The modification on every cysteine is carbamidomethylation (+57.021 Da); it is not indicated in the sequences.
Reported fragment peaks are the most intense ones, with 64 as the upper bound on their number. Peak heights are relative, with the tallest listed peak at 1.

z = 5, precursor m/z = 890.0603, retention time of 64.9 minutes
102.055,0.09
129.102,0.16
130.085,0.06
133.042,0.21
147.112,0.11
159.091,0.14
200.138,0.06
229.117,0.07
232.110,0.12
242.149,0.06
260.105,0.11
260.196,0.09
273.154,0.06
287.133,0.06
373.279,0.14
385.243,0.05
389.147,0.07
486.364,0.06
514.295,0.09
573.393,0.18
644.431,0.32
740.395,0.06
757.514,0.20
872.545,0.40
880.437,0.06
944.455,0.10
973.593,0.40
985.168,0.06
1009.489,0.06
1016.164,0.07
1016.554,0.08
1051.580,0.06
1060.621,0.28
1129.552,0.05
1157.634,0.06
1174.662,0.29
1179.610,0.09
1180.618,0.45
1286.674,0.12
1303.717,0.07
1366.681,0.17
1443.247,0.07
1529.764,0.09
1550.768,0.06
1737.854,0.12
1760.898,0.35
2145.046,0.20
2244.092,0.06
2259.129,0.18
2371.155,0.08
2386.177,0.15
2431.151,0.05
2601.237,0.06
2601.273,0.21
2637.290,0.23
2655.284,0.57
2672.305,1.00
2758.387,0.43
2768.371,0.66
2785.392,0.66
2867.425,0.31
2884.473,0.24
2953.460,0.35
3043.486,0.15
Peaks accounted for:
y1 147.112
y2 260.196
y3 373.279
y4 486.364
y5 573.393
y6 644.431
y7 757.514
y8 872.545
y9 973.593
y10 1060.621
y11 1174.662
y12 1303.717
b3 242.149
b6 514.295
b8 740.395
b11 1051.580
b12 1180.618
b13 1366.681
b14 1529.764
b17++ 944.455
b19 2145.046
b20++ 1129.552
b21 2386.177
b23 2601.273
b24 2672.305
b25 2785.392
b26 2884.473
y1-H2O 129.102
y1-NH3 130.085
y11-NH3 1157.634
y12-NH3 1286.674
b24-NH3 2655.284
b25-NH3 2768.371
b26-NH3 2867.425
int. VE 229.117
int. VC-CO 232.110
int. VC 260.105
int. SGK 273.154
int. TNA 287.133
int. LASI 385.243
int. CVE 389.147
E immonium 102.055
C(cam) immonium 133.042
W immonium 159.091
Top candidate: AGISGKPEPTIEWYKDDKELQTNALVCVENSTDLASILIK
Posterior probability: 99%
Other possibilities: none
Theoretical neutral mass: 4445.2676 Da
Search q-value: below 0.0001
Protein: Titin (Ttn, A2ASS6)
Species: Mus musculus
Neutral mass: 4445.265 Da
Order not fixed by the main ion series: A1-I3, S4-K6, P7-E8, P9-I11, K15-D17, K18-E19, T22-N23, C27-V28

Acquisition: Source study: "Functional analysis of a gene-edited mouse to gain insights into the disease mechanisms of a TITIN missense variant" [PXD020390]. Derived from Mus musculus. Peptides were generated by digestion with trypsin. The measurements were made on Q Exactive.